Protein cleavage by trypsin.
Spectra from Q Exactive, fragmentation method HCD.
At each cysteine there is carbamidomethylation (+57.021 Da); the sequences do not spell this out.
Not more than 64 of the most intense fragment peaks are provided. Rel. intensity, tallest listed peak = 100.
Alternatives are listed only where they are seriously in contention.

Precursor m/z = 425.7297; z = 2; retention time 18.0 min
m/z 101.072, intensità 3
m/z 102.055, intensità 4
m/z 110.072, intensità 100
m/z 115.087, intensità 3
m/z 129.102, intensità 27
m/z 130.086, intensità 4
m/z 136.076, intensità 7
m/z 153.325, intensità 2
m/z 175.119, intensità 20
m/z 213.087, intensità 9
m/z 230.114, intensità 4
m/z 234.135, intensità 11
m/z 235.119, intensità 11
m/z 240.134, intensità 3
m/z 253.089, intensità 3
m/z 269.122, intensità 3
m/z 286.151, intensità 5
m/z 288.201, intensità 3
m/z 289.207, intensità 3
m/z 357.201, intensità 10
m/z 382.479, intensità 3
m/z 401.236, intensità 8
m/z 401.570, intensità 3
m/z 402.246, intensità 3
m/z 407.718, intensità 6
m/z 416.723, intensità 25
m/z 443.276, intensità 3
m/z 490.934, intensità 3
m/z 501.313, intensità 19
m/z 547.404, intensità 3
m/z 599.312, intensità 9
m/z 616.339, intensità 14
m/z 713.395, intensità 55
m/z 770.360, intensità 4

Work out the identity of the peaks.
175.119 -> y1 +R, 402.246 -> y3 +VQ, 501.313 -> y4 +V, 616.339 -> y5 +D, 713.395 -> y6 +P, 357.201 -> y6^2, 235.119 -> b2 +HP, 286.151 -> y2-17, 599.312 -> y5-17, 416.723 -> p-18^2, 213.087 -> int. PD, 101.072 -> Q immonium, 110.072 -> H immonium

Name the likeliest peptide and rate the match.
{"HPDVVQR": 0.99}

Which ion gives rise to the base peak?
mz=110.072; ion=H immonium; description=the immonium ion of histidine

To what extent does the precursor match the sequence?
The calculated value is m/z 425.7301, and the resulting error is -1.0 ppm.